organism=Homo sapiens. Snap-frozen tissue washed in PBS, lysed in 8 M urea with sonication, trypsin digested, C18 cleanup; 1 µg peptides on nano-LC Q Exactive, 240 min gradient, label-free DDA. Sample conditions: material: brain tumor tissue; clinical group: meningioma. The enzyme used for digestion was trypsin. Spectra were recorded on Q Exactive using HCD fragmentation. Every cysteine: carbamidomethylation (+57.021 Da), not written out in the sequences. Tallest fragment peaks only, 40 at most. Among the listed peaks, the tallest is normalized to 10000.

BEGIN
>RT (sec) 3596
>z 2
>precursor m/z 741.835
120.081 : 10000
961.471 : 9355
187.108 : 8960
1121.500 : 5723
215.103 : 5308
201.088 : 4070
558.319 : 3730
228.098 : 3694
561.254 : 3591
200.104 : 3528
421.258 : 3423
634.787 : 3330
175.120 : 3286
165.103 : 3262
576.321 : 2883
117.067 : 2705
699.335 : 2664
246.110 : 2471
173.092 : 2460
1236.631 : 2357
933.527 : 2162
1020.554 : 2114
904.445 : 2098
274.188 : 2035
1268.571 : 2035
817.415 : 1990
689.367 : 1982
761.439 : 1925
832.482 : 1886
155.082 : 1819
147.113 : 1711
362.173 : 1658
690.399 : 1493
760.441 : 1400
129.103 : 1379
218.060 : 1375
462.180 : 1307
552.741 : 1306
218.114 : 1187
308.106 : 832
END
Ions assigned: imm(F) = 120.081 | y1 = 175.120 | a2 = 187.108 | b2 = 215.103 | CG internal = 218.060 | y2 = 274.188 | FC internal = 308.106 | b3 = 362.173 | y3 = 421.258 | y9-NH3 2+ = 552.741 | y4 = 558.319 | y9 2+ = 561.254 | y10 2+ = 634.787 | y6 = 817.415 | y7 = 904.445 | y8 = 961.471 | y9 = 1121.500 | y10 = 1268.571
ID: DVFCGSQMHFVR
Confidence: 99%
Modifications: only the fixed ones; Formula: C64H95N19O18S2; Share of listed intensity explained: 58%; Cleavages seen: 9 of 11; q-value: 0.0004; Source protein: Glucose-6-phosphate 1-dehydrogenase (G6PD, P11413); Measured neutral mass: 1481.655 Da; Termini: one end was not made by the enzyme; Stretches of unproven order: D1-V2, Q7-M8